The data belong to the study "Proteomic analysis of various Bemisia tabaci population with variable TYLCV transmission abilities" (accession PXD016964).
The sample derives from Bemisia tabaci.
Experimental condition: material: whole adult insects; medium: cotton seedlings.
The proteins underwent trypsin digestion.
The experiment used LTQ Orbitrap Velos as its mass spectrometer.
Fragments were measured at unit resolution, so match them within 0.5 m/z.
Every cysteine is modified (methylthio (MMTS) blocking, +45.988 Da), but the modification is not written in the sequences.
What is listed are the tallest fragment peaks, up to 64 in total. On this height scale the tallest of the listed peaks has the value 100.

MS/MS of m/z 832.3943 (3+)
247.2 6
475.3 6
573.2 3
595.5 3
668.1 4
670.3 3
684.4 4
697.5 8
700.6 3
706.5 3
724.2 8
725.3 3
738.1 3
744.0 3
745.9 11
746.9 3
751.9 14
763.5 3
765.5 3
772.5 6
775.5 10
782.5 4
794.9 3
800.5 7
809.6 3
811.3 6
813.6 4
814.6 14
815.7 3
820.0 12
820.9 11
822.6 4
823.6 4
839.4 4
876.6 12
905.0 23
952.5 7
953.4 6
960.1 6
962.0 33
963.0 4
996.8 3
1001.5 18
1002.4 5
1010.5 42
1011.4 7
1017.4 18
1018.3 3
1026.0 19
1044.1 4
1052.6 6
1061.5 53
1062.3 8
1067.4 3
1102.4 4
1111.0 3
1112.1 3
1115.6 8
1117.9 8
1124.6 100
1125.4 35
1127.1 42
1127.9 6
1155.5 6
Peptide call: LEMAQNGSDRPQTDIDEGLYSR
Chance of being right: 90%
Modified residues: none
Formula: C102H163N31O40S
Cleavages seen: 12 of 21
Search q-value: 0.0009
Species: Bemisia tabaci
Measured neutral mass: 2494.161 Da
Fragment matches:
mz,ion
1061.5,y19++
1127.1,y20++
962.0,y17++
905.0,y16++
1026.0,y18++
1017.4,y18-H2O++ or y18-NH3++
751.9,y20+++
876.6,y15++
820.0,b15-H2O++
745.9,y20-H2O+++
775.5,y13++
697.5,y12++
952.5,y8
772.5,b14++
839.4,y7
1102.4,b10
1067.4,y9
573.2,b5
595.5,y5
670.3,b6-NH3